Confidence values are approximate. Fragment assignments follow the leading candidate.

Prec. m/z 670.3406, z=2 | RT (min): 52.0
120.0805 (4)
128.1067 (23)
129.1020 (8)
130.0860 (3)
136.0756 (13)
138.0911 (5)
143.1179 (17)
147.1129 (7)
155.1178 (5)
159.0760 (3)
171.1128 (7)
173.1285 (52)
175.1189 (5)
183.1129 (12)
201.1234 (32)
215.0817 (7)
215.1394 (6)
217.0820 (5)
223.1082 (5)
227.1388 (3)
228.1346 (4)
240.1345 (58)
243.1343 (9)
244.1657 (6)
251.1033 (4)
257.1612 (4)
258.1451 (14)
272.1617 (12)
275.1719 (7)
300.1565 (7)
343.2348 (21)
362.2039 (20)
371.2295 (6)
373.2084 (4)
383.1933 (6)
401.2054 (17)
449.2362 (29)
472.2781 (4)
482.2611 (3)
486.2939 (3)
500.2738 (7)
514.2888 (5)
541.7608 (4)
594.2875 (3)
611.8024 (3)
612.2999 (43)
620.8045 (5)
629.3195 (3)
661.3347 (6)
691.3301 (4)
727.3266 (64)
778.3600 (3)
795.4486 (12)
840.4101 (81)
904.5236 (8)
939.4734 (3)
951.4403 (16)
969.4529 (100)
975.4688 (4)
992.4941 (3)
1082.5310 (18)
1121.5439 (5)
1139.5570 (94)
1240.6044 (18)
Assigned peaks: y1 = 147.11, y2 = 275.17, y3 = 362.20, y4 = 449.24, y5 = 612.30, y6 = 727.33, y7 = 840.41, y8 = 969.45, y9 = 1082.53, y10 = 1139.56, y11 = 1240.60, y11^2 = 620.80, b2 = 201.12, b3 = 258.15, b4 = 371.23, b5 = 500.27, y1-H2O = 129.10, y1-NH3 = 130.09, y2-H2O = 257.16, y5-H2O = 594.29, y8-H2O = 951.44, y10-H2O = 1121.54, y11-H2O^2 = 611.80, b2-H2O = 183.11, b3-H2O = 240.13, b5-H2O = 482.26, a2 = 173.13, a4 = 343.23, a5 = 472.28, precursor-H2O^2 = 661.33, int GL-CO = 143.12, int TG = 159.08, int GL = 171.11, int LE-CO = 215.14, int YS-CO = 223.11, int LE = 243.13, int YS = 251.10, int TGL = 272.16, int GLE = 300.16, int TGLE = 401.21, immonium Y = 136.08
Putative IDs:
* VTGLELDYSSQK, 99%
Modifications: none
Intensity explained: 87%
Source protein: Mechanosensitive ion channel protein 2, chloroplastic-like (KIW84_022986, A0A9D4YHN9)
Organism: Pisum sativum
Measured neutral mass: 1338.667 Da

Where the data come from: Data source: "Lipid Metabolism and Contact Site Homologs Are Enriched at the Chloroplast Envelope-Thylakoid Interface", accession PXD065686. The origin of the sample is Lathyrus oleraceus. Recorded for this sample: material: chloroplast membrane fraction; extract: sucrose gradient membrane fraction, in-gel tryptic digest. Enzymatic digestion was performed using trypsin. Measured on Orbitrap Eclipse.